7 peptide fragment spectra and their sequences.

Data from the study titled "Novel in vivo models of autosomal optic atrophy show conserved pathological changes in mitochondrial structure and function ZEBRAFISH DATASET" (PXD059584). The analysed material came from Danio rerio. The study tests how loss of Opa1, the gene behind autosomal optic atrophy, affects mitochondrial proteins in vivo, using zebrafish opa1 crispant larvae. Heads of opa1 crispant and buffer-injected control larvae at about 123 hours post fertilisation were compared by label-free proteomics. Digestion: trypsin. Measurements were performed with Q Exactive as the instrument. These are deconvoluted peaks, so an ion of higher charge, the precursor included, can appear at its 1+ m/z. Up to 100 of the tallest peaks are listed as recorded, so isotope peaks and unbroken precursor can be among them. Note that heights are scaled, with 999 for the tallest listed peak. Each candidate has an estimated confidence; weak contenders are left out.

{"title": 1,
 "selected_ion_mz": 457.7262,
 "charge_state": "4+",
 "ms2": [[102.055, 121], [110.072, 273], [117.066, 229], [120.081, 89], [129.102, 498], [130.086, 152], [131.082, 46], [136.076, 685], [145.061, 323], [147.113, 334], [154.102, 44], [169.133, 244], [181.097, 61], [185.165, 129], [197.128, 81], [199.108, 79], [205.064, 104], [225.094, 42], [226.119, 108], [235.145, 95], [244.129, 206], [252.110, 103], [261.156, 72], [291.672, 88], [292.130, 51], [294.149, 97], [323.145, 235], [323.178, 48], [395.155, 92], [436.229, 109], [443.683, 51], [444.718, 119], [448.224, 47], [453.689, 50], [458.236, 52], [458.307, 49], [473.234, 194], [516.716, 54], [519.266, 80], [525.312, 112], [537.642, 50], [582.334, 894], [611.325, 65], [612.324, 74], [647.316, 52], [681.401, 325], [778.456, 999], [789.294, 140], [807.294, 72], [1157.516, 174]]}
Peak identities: 147.113 [y1 +K], 525.312 [y5], 582.334 [y6 +G], 291.672 [y6++], 681.401 [y7 +V], 778.456 [y8 +P], 647.316 [y13++], 145.061 [b2 +SG], 244.129 [b3 +V], 453.689 [b8++], 129.102 [y1-H2O], 130.086 [y1-NH3], 226.119 [b3-H2O], 516.716 [b10-H2O++], 117.066 [a2], 169.133 [int(PV-CO)], 197.128 [int(PV)], 252.110 [int(GGH)], 292.130 [int(YQ)], 323.145 [int(GGHA)], 519.266 [int(PVGGHA)], 110.072 [imm(H)], 136.076 [imm(Y)]
Top candidate: SGVYQHM(+15.99)SGSPVGGHAIK
Conf.: very strong, 99%
Source protein: Cathepsin B (ctsba, Q6PH75)

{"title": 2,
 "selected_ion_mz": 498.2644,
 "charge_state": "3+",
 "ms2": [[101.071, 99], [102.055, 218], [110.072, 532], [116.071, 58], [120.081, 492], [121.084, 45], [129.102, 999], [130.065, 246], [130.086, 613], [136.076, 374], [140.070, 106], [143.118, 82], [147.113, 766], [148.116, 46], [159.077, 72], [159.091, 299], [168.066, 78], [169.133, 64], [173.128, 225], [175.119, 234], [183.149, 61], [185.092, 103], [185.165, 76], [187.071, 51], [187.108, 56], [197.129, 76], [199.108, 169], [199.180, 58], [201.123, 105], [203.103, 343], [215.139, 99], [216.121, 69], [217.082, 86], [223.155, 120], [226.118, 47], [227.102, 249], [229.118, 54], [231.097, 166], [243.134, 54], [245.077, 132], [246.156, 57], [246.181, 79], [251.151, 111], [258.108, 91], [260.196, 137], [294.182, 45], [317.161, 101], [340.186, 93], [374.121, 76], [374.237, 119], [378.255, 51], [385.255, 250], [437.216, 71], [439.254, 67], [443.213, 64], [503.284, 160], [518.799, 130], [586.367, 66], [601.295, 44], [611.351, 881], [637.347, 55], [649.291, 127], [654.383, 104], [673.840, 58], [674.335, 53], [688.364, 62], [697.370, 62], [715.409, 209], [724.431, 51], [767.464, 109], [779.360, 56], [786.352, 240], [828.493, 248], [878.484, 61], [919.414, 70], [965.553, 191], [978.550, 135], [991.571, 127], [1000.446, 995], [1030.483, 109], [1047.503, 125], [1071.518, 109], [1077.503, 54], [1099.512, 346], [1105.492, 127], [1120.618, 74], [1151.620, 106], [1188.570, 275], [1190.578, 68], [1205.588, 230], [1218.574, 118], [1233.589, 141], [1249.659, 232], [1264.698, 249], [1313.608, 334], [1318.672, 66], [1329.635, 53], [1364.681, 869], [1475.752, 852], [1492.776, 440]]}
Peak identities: 147.113 [y1 +K], 260.196 [y2 +L], 878.484 [y6], 991.571 [y7 +L], 1120.618 [y8 +E], 1249.659 [y9 +E], 1364.681 [y10 +D], 1047.503 [b8], 1233.589 [b9 +W], 673.840 [b10++ +L], 129.102 [y1-H2O], 130.086 [y1-NH3], 226.118 [b2-H2O], 227.102 [b2-NH3], 1030.483 [b8-NH3], 1329.635 [b10-NH3], 1205.588 [a9], 1492.776 [precursor], 374.121 [int(DEE)], 102.055 [imm(E)], 120.081 [imm(F)], 159.091 [imm(W)], 121.084 [imm(F) isotope], 148.116 [y1 isotope], 674.335 [b10++ isotope]
Top candidate: KDEELFREWLK
Conf.: very strong, 99%
Source protein: Barrier-to-autointegration factor (banf1, Q6P026)

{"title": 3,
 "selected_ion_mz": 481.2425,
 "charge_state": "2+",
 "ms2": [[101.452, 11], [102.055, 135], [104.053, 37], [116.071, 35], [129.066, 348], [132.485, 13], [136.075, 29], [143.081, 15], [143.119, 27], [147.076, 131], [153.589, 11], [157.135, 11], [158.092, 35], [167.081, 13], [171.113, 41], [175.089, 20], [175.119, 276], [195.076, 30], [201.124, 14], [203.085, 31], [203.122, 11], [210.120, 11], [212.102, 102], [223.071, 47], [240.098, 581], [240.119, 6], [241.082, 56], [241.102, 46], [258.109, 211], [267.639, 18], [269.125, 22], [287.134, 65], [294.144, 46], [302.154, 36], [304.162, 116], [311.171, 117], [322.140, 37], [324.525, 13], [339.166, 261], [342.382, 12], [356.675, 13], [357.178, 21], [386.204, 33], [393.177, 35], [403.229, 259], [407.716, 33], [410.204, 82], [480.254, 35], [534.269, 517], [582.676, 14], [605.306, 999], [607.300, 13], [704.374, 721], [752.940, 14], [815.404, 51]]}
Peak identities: 175.119 [y1 +R], 304.162 [y2 +E], 403.229 [y3 +V], 534.269 [y4 +M], 267.639 [y4++], 605.306 [y5 +A], 704.374 [y6 +V], 258.109 [b2 +EQ], 357.178 [b3 +V], 158.092 [y1-NH3], 287.134 [y2-NH3], 386.204 [y3-NH3], 815.404 [y7-NH3], 407.716 [y7-H2O++], 240.098 [b2-H2O], 241.082 [b2-NH3], 339.166 [b3-H2O], 410.204 [b4-H2O], 102.055 [a1], 143.119 [int(VA-CO)], 171.113 [int(VA)], 175.089 [int(AM-CO)], 203.085 [int(AM)], 302.154 [int(VAM)], 104.053 [imm(M)], 241.102 [b2-H2O isotope]
Top candidate: EQVAMVER
Conf.: very strong, 99%

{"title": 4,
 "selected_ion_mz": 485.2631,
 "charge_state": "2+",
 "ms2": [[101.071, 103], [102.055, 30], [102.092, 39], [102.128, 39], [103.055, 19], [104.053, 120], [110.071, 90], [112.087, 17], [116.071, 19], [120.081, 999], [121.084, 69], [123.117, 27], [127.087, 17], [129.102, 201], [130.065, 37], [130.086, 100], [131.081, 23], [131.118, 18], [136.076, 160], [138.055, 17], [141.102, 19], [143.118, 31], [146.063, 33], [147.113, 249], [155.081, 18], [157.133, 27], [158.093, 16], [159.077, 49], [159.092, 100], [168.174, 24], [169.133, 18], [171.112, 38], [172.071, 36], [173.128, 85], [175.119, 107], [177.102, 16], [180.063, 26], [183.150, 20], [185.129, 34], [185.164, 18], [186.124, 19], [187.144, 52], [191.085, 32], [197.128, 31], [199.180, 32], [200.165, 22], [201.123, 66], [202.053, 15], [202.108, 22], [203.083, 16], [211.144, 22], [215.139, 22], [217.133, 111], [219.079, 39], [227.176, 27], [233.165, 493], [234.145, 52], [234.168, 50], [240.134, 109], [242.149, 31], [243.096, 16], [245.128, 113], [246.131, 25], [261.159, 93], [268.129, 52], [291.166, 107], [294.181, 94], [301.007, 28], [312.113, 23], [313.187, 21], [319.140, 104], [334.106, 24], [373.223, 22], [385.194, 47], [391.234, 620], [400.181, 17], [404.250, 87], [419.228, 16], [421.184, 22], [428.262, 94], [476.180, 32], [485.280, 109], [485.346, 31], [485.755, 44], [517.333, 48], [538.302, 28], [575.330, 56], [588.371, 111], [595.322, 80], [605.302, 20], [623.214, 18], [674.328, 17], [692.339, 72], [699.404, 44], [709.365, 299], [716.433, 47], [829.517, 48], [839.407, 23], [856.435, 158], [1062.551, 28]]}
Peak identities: 147.113 [y1 +K], 294.181 [y2 +F], 391.234 [y3 +P], 538.302 [y4 +F], 595.322 [y5 +G], 709.365 [y6 +N], 856.435 [y7 +F], 261.159 [b2 +LF], 129.102 [y1-H2O], 130.086 [y1-NH3], 373.223 [y3-H2O], 692.339 [y6-NH3], 839.407 [y7-NH3], 233.165 [a2], 172.071 [int(NG)], 217.133 [int(FP-CO)], 245.128 [int(FP)], 319.140 [int(FNG)], 120.081 [imm(F)], 121.084 [imm(F) isotope], 234.168 [a2 isotope], 246.131 [int(FP) isotope]
Top candidate: LFNGFPFK
Conf.: very strong, 99%
Source protein: Protein DEK isoform X1 (dek, A0AC58HHC0)

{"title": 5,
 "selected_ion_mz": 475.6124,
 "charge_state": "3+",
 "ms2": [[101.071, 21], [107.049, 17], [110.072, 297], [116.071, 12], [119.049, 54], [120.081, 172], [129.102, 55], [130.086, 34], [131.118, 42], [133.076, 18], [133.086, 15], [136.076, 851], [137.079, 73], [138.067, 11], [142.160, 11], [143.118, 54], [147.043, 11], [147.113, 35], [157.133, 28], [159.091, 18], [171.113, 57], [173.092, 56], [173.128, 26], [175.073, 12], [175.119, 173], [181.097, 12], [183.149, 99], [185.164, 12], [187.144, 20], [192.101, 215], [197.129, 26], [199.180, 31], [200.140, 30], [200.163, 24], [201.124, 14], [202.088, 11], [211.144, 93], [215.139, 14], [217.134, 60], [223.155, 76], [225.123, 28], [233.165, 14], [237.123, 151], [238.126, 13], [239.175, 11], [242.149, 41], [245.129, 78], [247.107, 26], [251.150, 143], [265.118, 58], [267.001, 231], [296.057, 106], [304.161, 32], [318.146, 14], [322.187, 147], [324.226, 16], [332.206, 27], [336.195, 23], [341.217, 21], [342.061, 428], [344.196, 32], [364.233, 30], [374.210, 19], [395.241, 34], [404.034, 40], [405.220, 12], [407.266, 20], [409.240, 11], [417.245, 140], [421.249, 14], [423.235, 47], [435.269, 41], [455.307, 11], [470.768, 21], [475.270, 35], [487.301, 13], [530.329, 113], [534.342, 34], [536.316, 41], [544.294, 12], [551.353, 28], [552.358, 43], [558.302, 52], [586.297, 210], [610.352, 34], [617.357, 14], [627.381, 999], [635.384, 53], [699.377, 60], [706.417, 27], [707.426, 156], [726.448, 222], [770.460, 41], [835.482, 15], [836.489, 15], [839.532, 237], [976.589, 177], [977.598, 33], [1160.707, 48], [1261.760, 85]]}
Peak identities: 175.119 [y1 +R], 304.161 [y2 +E], 417.245 [y3 +I], 530.329 [y4 +L], 627.381 [y5 +P], 726.448 [y6 +V], 839.532 [y7 +L], 976.589 [y8 +H], 1160.707 [y10 +AL], 1261.760 [y11 +T], 265.118 [b2 +YT], 586.297 [b5 +ALH], 699.377 [b6 +L], 610.352 [y5-NH3], 247.107 [b2-H2O], 318.146 [b3-H2O], 237.123 [a2], 558.302 [a5], 173.092 [int(TA)], 183.149 [int(PL-CO)], 197.129 [int(VP)], 211.144 [int(PL)], 223.155 [int(LH-CO)], 251.150 [int(LH)], 322.187 [int(ALH)], 324.226 [int(PLI)], 364.233 [int(LHL)], 423.235 [int(TALH)], 435.269 [int(ALHL)], 110.072 [imm(H)], 136.076 [imm(Y)], 137.079 [imm(Y) isotope], 238.126 [a2 isotope], 977.598 [y8 isotope]
Top candidate: YTALHLVPLIER
Conf.: very strong, 99%
Source protein: Cytoplasmic FMR1-interacting protein 1 homolog (cyfip1, Q90YM8)

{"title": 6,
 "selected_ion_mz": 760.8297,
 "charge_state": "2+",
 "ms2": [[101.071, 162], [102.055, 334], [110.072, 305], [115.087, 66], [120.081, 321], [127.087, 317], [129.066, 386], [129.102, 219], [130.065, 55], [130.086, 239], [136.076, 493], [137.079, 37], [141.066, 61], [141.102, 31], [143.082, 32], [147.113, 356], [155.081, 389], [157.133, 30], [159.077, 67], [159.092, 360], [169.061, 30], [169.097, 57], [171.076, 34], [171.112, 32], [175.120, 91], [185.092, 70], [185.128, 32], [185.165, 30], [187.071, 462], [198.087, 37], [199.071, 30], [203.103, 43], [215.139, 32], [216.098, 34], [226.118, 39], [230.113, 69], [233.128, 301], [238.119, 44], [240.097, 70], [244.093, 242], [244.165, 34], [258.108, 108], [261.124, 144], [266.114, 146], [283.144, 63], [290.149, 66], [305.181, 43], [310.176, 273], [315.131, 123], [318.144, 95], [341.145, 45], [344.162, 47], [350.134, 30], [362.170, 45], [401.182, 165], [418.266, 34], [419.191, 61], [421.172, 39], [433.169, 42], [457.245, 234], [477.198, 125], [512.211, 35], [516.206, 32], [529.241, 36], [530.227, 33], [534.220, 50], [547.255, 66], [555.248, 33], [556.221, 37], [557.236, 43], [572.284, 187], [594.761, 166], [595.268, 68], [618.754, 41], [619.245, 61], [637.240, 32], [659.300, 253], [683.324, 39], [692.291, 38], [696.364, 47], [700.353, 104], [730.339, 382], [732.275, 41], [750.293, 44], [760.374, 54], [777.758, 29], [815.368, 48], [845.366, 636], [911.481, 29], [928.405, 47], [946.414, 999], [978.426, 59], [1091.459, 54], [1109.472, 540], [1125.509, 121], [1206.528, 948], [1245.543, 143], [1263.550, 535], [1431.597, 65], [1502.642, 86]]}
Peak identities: 147.113 [y1 +K], 310.176 [y2 +Y], 457.245 [y3 +F], 659.300 [y5 +SD], 730.339 [y6 +A], 845.366 [y7 +D], 946.414 [y8 +T], 1109.472 [y9 +Y], 555.248 [y9++], 1206.528 [y10 +P], 1263.550 [y11 +G], 129.066 [b2 +AG], 258.108 [b3 +E], 315.131 [b4 +G], 129.102 [y1-H2O], 130.086 [y1-NH3], 928.405 [y8-H2O], 1091.459 [y9-H2O], 594.761 [y10-H2O++], 1245.543 [y11-H2O], 1431.597 [y13-H2O], 240.097 [b3-H2O], 557.236 [b6-H2O], 101.071 [a2], 230.113 [a3], 127.087 [int(GP-CO)], 141.066 [int(AS-H2O)], 155.081 [int(GP)], 159.077 [int(AS)], 169.061 [int(GE-H2O)], 187.071 [int(GE)], 233.128 [int(PY-CO)], 244.093 [int(GEG)], 261.124 [int(PY)], 318.144 [int(GPY)], 341.145 [int(GEGP)], 344.162 [int(PYT-H2O)], 350.134 [int(SDF)], 362.170 [int(PYT)], 419.191 [int(GPYT)], 421.172 [int(ASDF)], 477.198 [int(PYTD)], 102.055 [imm(E)], 120.081 [imm(F)], 136.076 [imm(Y)], 137.079 [imm(Y) isotope], 595.268 [y10-H2O++ isotope]
Top candidate: AGEGPYTDASDFYK
Conf.: very strong, 99%
Source protein: Titin isoform X1 (ttn.1, A0AC58GHJ4)

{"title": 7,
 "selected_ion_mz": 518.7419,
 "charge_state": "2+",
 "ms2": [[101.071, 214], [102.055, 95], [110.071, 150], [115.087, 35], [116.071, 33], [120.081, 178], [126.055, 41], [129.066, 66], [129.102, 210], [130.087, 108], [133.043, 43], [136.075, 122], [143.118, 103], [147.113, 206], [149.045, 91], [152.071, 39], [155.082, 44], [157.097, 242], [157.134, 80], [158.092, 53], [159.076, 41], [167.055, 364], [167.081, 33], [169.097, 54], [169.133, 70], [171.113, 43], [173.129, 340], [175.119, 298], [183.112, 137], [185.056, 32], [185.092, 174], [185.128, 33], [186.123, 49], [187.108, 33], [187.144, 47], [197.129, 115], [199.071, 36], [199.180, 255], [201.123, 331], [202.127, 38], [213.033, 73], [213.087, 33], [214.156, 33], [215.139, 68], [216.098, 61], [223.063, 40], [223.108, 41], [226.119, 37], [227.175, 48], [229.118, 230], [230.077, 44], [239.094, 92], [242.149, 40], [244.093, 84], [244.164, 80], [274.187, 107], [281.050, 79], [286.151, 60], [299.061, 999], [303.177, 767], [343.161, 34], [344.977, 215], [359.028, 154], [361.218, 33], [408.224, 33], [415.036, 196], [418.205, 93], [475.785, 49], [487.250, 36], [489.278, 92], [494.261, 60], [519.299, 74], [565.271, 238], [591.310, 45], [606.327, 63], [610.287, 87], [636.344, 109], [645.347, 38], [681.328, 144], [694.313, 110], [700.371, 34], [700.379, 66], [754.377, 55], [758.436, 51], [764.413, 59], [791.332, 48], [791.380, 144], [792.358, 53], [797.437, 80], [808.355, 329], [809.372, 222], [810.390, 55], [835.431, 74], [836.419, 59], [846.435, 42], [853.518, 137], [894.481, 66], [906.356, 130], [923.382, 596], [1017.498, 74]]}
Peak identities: 175.119 [y1 +R], 303.177 [y2 +Q], 418.205 [y3 +D], 565.271 [y4 +F], 694.313 [y5 +E], 808.355 [y6 +N], 923.382 [y7 +D], 229.118 [b2 +ID], 343.161 [b3 +N], 158.092 [y1-NH3], 286.151 [y2-NH3], 791.332 [y6-NH3], 906.356 [y7-NH3], 201.123 [a2], 101.071 [imm(Q)], 102.055 [imm(E)], 120.081 [imm(F)], 202.127 [a2 isotope]
Top candidate: IDNEFDQR
Conf.: strong, 90%
Source protein: Cytoplasmic dynein 1 heavy chain 1 isoform X2 (dync1h1, A0AC58HM80)